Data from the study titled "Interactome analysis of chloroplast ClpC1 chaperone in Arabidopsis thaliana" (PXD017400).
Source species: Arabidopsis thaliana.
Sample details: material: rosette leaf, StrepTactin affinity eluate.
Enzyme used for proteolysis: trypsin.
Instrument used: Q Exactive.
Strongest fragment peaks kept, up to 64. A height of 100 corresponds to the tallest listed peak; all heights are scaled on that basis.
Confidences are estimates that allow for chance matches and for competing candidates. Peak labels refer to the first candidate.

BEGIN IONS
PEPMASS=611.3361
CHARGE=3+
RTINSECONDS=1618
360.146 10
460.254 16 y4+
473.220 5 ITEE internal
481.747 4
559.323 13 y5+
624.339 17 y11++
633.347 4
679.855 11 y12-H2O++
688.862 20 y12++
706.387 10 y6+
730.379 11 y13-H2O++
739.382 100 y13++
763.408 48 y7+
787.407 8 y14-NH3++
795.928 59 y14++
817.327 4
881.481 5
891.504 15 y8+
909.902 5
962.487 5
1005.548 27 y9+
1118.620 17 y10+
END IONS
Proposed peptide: AGIITEELNKGFVLGDR, probability 99%
PTMs: none | Calculated monoisotopic mass: 1830.9840 Da | Precursor mass error: +1.4 ppm | Share of listed intensity explained: 91% | Cleavages seen: 11 of 16 | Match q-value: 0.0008 | Observed mass: 1830.986 Da